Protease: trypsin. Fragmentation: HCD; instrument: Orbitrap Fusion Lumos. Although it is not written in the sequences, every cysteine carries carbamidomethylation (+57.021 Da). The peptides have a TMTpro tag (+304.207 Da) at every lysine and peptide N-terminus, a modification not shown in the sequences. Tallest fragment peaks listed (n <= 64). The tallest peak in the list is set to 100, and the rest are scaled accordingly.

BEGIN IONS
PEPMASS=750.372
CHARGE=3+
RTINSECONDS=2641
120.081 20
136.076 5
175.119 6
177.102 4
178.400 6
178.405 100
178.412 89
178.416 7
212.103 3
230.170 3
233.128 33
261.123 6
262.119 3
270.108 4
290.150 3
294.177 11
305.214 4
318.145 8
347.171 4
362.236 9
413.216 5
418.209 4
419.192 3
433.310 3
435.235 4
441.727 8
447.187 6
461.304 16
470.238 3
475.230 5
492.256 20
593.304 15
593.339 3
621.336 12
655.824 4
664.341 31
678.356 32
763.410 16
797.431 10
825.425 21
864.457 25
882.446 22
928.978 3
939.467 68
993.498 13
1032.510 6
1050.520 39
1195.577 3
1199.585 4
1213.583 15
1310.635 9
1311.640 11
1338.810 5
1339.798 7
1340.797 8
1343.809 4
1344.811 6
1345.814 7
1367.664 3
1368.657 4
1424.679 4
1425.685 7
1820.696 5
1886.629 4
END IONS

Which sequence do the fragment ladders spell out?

The precursor sits at m/z 750.372 with charge 3+, so the neutral mass is 2248.094 Da.

In the y series, reading runs from the C-terminus and begins at water plus a proton (19.018):
y1 175.119: +156.101 = R
y3 435.235: +260.116 = tentatively L/I + M(+15.99), or P + Y, order unknown
y4 492.256: +57.021 = G
y5 593.304: +101.048 = T
y6 664.341: +71.037 = A
y7 763.410: +99.069 = V
y8 864.457: +101.047 = T
y9 993.498: +129.041 = E
y10 1050.520: +57.022 = G
y11 1213.583: +163.063 = Y
y12 1310.635: +97.052 = P
y13 1367.664: +57.029 = G
y14 1424.679: +57.015 = G
Subtract the last y ion from the whole peptide (MH+): 824.42 = residues not identified by this step

b ladder, read from the N-terminal end, beginning with a proton (1.007):
b1 362.236: +361.229 = G with the terminal +304.21
b2 461.304: +99.068 = V
b3 621.336: +160.032 = C(+57.02)
b4 678.356: +57.020 = G
b5 825.425: +147.069 = F
b6 882.446: +57.021 = G
b7 939.467: +57.021 = G
b9 1199.585: +260.118 = tentatively L/I + M(+15.99), or P + Y, order unknown

These steps get as far as GVCGFGGPYGETVATG[260.116 Da]R, leaving the gaps open.

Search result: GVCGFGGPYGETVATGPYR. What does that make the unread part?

The gap of 260.116 is PY, calculated 260.116.
Whole peptide: calculated 2248.091 Da, measured 2248.094.

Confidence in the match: 99%
Annotation: {"120.081": "imm. F", "136.076": "imm. Y", "175.119": "y1", "212.103": "internal GGP", "233.128": "internal PY-CO", "261.123": "internal PY", "262.119": "internal GFG", "305.214": "cleaved tag", "318.145": "internal GPY", "362.236": "b1", "418.209": "y3-NH3", "419.192": "internal TGPY", "433.310": "a2", "435.235": "y3", "447.187": "internal PYGE", "461.304": "b2", "475.230": "y4-NH3", "492.256": "y4", "593.304": "y5", "593.339": "a3", "621.336": "b3", "655.824": "y12^2", "664.341": "y6", "678.356": "b4", "763.410": "y7", "797.431": "a5", "825.425": "b5", "864.457": "y8", "882.446": "b6", "939.467": "b7", "993.498": "y9", "1032.510": "y10-H2O", "1050.520": "y10", "1195.577": "y11-H2O", "1199.585": "b9", "1213.583": "y11", "1310.635": "y12", "1311.640": "y12 M+1", "1367.664": "y13", "1368.657": "y13 M+1", "1424.679": "y14", "1425.685": "y14 M+1"}